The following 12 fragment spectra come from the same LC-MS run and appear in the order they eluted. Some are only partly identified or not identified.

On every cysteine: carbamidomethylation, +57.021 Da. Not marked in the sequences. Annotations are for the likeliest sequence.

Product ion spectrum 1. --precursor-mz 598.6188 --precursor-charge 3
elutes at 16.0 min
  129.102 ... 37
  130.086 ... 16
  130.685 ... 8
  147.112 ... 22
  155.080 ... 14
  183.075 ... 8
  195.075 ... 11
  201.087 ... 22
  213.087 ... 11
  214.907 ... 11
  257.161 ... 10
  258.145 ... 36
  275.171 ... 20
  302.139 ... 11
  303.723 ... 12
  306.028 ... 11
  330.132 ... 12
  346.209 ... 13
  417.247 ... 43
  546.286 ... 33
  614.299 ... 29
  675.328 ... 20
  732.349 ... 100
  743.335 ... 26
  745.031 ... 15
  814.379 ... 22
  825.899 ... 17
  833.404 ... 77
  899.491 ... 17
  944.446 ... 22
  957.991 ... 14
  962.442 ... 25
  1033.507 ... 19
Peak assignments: 147.112 is y1, 275.171 is y2, 346.209 is y3, 417.247 is y4, 546.286 is y5, 675.328 is y6, 732.349 is y7, 833.404 is y8, 962.442 is y9, 129.102 is y1-H2O, 130.086 is y1-NH3, 257.161 is y2-H2O, 258.145 is y2-NH3, 944.446 is y9-H2O, 614.299 is b6-NH3, 743.335 is b7-NH3, 814.379 is b8-NH3, 183.075 is internal EA-H2O, 201.087 is internal EA, 330.132 is internal EAE
Candidates, best first:
  QGGM[+15.9949]KIEAETGEEAAQK via the M+1 peak (99%)
Theoretical neutral mass: 1791.8309 Da | Protein: Electron transfer flavoprotein small subunit (etfB, E6MI06)

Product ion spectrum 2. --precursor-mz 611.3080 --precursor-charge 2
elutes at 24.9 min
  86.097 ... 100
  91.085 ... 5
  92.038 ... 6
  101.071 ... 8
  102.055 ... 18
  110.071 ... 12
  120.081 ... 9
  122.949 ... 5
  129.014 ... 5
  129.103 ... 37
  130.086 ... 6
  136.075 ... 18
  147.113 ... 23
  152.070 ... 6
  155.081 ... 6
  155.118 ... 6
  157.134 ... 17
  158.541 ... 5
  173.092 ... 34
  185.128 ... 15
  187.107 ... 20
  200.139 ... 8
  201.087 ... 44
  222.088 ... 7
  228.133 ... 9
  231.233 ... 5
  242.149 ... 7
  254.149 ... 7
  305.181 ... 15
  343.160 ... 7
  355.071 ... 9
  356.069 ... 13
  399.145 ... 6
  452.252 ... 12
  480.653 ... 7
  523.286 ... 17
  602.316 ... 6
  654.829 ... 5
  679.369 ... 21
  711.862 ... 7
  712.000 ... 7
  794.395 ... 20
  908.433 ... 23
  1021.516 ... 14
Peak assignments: 147.113 is y1, 305.181 is y3, 452.252 is y4, 523.286 is y5, 679.369 is y7, 794.395 is y8, 908.433 is y9, 1021.516 is y10, 201.087 is b2, 129.103 is y1-H2O, 130.086 is y1-NH3, 200.139 is y2-H2O, 173.092 is a2, 602.316 is parent-H2O++, 228.133 is internal LN, 343.160 is internal LND, 86.097 is imm. L/I, 102.055 is imm. E, 120.081 is imm. F
Candidates, best first:
  AELNDGVAFSAK (99%)
Theoretical neutral mass: 1220.6037 Da | Protein: Ricin-type beta-trefoil lectin domain protein (HMP0721_0571, E6MEY8)

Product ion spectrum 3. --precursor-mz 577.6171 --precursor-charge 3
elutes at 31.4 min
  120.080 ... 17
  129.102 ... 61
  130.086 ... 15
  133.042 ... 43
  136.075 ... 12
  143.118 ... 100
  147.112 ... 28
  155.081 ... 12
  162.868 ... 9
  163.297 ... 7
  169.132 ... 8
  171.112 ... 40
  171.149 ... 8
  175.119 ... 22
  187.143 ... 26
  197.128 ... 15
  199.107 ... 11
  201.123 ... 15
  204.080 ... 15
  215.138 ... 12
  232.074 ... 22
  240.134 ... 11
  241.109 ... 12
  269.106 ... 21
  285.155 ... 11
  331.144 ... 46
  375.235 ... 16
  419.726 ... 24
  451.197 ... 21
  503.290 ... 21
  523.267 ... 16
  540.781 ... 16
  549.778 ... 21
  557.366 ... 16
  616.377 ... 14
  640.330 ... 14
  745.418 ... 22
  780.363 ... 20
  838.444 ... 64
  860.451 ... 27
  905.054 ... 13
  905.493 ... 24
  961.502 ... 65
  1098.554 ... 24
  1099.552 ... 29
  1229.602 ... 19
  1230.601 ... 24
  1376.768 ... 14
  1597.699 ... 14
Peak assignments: 175.119 is y1, 375.235 is y3, 503.290 is y4, 616.377 is y5, 745.418 is y6, 860.451 is y7, 961.502 is y8, 1098.554 is y9, 549.778 is y9++, 1229.602 is y10, 780.363 is y13++, 171.112 is b2, 331.144 is b3, 540.781 is y9-H2O++, 143.118 is a2, 201.123 is internal TV, 204.080 is internal CA-CO, 232.074 is internal CA, 241.109 is internal MH-CO, 269.106 is internal MH, 133.042 is imm. C(cam), 1099.552 is y9 13C, 1230.601 is y10 13C
Candidates, best first:
  GLCAVMHTDELQTVR via the M+1 peak (99%)
Theoretical neutral mass: 1728.8287 Da | Protein: DNA-directed RNA polymerase subunit alpha (rpoA, E6MHJ7)

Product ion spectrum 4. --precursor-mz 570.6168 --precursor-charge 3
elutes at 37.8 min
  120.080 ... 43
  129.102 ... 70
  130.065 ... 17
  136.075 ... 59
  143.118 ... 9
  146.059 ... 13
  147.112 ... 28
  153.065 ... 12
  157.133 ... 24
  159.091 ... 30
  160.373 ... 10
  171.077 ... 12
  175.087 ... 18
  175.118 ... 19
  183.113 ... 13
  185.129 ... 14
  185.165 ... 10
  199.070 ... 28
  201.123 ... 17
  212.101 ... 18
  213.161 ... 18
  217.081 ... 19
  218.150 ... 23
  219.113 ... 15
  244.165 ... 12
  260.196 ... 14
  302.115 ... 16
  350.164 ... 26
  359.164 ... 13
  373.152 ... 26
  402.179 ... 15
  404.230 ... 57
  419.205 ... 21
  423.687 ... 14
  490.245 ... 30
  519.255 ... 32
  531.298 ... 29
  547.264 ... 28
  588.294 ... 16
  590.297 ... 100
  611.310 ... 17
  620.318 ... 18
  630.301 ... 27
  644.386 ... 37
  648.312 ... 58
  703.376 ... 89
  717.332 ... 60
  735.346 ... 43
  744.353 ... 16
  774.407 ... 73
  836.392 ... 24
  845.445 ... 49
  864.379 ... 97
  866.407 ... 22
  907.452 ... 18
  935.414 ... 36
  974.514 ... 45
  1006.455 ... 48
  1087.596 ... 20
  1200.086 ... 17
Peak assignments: 147.112 is y1, 218.150 is y2, 404.230 is y3, 519.255 is y4, 590.297 is y5, 703.376 is y6, 774.407 is y7, 845.445 is y8, 419.205 is b3, 490.245 is b4, 547.264 is b5, 648.312 is b6, 735.346 is b7, 864.379 is b8, 935.414 is b9, 1006.455 is b10, 129.102 is y1-H2O, 201.123 is y2-NH3, 402.179 is b3-NH3, 630.301 is b6-H2O, 717.332 is b7-H2O, 359.164 is b7-H2O++, 423.687 is b8-H2O++, 620.318 is a6, 836.392 is a8, 157.133 is internal AL-CO, 185.129 is internal AL, 199.070 is internal SE-H2O, 217.081 is internal SE, 302.115 is internal DW, 373.152 is internal ADW, 120.080 is imm. F, 159.091 is imm. W
Candidates, best first:
  RFDAGTSEAALADWAK via the M+1 peak (99%)
Theoretical neutral mass: 1707.8216 Da | Protein: Flavodoxin (HMP0721_2385, E6MK49)

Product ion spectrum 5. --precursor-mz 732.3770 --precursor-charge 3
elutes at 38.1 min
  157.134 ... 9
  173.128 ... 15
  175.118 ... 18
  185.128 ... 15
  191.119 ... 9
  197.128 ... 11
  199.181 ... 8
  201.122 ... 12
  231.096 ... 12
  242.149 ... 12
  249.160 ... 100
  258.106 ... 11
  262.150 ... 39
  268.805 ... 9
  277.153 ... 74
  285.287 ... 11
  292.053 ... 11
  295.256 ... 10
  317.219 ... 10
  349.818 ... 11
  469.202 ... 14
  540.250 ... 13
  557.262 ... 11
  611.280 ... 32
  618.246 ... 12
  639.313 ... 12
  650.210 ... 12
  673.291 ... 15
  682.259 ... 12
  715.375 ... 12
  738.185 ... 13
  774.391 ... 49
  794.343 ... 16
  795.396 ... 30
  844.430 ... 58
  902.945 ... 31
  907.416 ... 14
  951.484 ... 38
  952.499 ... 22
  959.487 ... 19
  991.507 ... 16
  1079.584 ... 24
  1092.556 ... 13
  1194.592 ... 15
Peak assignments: 175.118 is y1, 262.150 is y2, 540.250 is y4, 611.280 is y5, 795.396 is y7, 951.484 is y9, 1079.584 is y10, 1194.592 is y11, 774.391 is y15++, 902.945 is y18++, 959.487 is y19++, 277.153 is b2, 249.160 is a2, 157.134 is internal LA-CO, 185.128 is internal LA, 258.106 is internal AAD, 469.202 is internal PANAD
Candidates, best first:
  YLLAADPANADKGVAIAYDSR via the M+1 peak (99%)
Theoretical neutral mass: 2193.1066 Da | Protein: phosphoglucomutase (alpha-D-glucose-1,6-bisphosphate-dependent) (HMP0721_1750, E6MIB5)

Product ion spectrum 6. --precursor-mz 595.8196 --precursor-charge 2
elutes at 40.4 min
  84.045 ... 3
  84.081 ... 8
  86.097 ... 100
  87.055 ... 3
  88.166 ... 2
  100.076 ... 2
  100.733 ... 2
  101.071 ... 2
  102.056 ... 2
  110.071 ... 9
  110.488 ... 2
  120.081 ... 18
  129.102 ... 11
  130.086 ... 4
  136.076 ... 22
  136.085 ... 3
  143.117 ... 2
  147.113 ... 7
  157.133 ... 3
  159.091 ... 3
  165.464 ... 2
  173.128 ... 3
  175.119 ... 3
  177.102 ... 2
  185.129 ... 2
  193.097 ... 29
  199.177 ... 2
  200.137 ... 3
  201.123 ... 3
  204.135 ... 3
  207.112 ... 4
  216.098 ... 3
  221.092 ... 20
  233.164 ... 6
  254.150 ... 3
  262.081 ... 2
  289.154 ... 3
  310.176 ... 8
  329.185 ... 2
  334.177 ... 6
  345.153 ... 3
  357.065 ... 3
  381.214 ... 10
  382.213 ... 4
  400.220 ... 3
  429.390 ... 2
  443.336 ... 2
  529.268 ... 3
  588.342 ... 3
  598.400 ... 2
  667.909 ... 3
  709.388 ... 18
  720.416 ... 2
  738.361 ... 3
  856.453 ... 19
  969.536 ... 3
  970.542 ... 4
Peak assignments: 147.113 is y1, 310.176 is y2, 381.214 is y3, 709.388 is y7, 856.453 is y8, 969.536 is y9, 221.092 is b2, 334.177 is b3, 129.102 is y1-H2O, 130.086 is y1-NH3, 193.097 is a2, 157.133 is internal AL-CO, 185.129 is internal AL, 216.098 is internal GSA, 84.081 is imm. K-NH3, 86.097 is imm. L/I, 120.081 is imm. F, 136.076 is imm. Y, 970.542 is y9 13C
Candidates, best first:
  GYIFGSALAYK via the M+1 peak (99%)
Theoretical neutral mass: 1188.6179 Da | Protein: Adenine phosphoribosyltransferase (apt, E6MEH9)

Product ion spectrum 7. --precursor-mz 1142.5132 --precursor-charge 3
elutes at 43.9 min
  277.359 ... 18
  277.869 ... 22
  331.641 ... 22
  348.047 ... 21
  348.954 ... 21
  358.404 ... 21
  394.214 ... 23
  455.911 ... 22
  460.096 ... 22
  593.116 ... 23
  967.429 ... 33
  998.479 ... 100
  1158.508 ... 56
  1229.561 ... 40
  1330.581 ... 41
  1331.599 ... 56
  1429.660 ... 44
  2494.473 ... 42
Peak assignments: 998.479 is y8, 1158.508 is y9, 1330.581 is y11, 1429.660 is y12
Candidates, best first:
  TAELNIEAM[+15.9949]HAEDYDYIVTACPSCTHQLR via the M+1 peak (50%)
  TAELNIEAMH[+15.9949]AEDYDYIVTACPSCTHQLR via the M+1 peak (5%)

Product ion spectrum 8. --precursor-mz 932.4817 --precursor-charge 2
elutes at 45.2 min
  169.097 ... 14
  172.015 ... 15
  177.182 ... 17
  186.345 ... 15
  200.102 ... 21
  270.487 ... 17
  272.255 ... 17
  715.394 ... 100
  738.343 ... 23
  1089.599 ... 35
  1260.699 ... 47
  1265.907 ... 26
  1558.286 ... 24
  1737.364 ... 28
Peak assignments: 715.394 is y7, 1089.599 is y11
Candidates, best first:
  SSGSGVEGLGFAVPIDTAAK via the M+1 peak (60%)

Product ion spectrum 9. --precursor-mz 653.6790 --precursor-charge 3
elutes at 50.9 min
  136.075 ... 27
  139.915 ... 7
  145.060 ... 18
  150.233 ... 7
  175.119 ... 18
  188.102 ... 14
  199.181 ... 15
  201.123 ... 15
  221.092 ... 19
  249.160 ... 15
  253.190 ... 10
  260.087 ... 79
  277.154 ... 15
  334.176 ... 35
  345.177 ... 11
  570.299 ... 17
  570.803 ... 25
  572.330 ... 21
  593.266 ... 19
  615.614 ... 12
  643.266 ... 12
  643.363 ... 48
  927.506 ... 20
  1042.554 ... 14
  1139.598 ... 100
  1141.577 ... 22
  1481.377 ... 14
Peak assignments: 175.119 is y1, 572.330 is y4, 643.363 is y5, 927.506 is y8, 1042.554 is y9, 1139.598 is y10, 570.299 is y10++, 145.060 is b2, 260.087 is b3, 221.092 is internal GY, 249.160 is internal YI-CO, 277.154 is internal YI, 334.176 is internal LGY, 136.075 is imm. Y, 570.803 is y10++ 13C
Candidates, best first:
  SGDLGYILPDGNIAFLHR via the M+1 peak (99%)
Theoretical neutral mass: 1957.0058 Da | Protein: AMP-binding enzyme (HMP0721_0923, E6MFZ0)

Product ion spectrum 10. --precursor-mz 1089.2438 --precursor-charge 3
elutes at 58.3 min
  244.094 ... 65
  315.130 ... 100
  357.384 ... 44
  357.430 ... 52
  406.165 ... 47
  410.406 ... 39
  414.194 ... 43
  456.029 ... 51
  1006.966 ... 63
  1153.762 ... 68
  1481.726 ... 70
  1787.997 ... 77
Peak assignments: 1787.997 is y17, 244.094 is b2, 315.130 is b3, 414.194 is b4
Candidates, best first:
  DQAVQITSAETLGYPLFIKPVNMGSSVGITK via the M+1 peak (55%)

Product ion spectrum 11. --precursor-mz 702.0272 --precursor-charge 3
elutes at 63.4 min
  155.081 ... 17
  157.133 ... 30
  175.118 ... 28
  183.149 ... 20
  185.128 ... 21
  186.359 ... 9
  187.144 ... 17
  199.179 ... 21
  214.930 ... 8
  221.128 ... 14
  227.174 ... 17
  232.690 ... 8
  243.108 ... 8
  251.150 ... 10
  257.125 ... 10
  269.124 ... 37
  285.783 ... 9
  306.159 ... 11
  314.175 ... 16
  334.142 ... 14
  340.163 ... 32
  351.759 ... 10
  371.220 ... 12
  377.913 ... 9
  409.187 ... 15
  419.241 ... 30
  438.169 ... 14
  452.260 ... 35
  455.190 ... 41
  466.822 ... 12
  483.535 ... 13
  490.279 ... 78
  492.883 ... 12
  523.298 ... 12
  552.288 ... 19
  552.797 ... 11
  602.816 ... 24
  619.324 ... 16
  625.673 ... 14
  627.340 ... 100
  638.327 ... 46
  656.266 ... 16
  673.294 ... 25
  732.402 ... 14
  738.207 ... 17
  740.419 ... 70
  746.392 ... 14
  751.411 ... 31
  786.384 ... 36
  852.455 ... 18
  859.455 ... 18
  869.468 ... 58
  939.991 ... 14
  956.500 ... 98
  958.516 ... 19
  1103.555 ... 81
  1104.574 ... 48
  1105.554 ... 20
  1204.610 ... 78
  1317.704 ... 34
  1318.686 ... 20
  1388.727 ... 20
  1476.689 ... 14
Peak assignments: 175.118 is y1, 306.159 is y2, 419.241 is y3, 490.279 is y4, 627.340 is y5, 314.175 is y5++, 740.419 is y6, 869.468 is y7, 956.500 is y8, 1103.555 is y9, 552.288 is y9++, 1204.610 is y10, 602.816 is y10++, 1317.704 is y11, 1388.727 is y12, 786.384 is b8, 852.455 is y7-NH3, 183.149 is a2, 155.081 is internal PG, 157.133 is internal AL-CO, 185.128 is internal AL, 243.108 is internal GNA, 251.150 is internal LH, 269.124 is internal PGN, 334.142 is internal ADF, 340.163 is internal PGNA, 455.190 is internal PGNAD
Candidates, best first:
  IPGNADFALTFSELHALMR via the M+1 peak (95%)
Theoretical neutral mass: 2102.0619 Da | Protein: 4Fe-4S binding domain protein (HMP0721_1831, E6MIJ6)

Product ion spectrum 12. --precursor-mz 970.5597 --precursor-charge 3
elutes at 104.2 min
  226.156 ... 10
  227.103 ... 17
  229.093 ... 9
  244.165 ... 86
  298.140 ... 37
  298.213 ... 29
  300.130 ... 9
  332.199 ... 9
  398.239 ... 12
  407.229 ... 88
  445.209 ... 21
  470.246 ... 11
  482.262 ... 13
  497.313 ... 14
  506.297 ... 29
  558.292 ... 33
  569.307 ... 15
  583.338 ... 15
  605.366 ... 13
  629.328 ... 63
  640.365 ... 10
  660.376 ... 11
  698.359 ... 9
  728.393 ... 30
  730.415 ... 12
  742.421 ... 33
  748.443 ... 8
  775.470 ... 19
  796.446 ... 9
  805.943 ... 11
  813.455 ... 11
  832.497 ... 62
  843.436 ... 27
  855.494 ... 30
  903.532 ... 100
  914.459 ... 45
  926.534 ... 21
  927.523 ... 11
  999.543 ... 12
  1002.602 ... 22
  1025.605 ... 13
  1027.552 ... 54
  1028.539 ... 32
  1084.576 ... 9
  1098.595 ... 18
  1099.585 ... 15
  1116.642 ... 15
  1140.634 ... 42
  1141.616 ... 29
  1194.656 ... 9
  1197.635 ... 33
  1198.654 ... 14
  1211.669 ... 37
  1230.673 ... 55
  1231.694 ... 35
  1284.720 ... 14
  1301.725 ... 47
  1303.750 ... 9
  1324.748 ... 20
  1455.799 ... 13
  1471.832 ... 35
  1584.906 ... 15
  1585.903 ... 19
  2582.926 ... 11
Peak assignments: 244.165 is y2, 407.229 is y3, 506.297 is y4, 605.366 is y5, 775.470 is y7, 832.497 is y8, 903.532 is y9, 1002.602 is y10, 1116.642 is y11, 1230.673 is y12, 1301.725 is y13, 1471.832 is y15, 1584.906 is y16, 298.213 is b3, 742.421 is b7, 855.494 is b8, 926.534 is b9, 1025.605 is b10, 1140.634 is b11, 1211.669 is b12, 1324.748 is b13, 226.156 is y2-H2O, 227.103 is internal PE, 229.093 is internal NN, 298.140 is internal PEA, 300.130 is internal ANN, 332.199 is internal AFL, 445.209 is internal PEAF, 558.292 is internal PEAFL, 629.328 is internal PEAFLA, 1585.903 is y16 13C
Candidates, best first:
  IAIPEAFLAVDAIIGIANNVAGGLVVYPK via the M+1 peak (99%)
Theoretical neutral mass: 2907.6474 Da | Protein: Adenylosuccinate lyase (purB, E6MGQ6)

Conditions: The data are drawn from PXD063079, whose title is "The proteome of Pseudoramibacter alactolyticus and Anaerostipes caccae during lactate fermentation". Organisms in this study: Anaerostipes caccae and Pseudoramibacter alactolyticus. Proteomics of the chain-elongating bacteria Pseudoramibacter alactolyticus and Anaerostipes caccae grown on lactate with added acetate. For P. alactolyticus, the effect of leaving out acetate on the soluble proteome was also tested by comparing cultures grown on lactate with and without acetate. The proteins underwent trypsin digestion. Mass spectrometer: Q Exactive. Fragmentation method: HCD.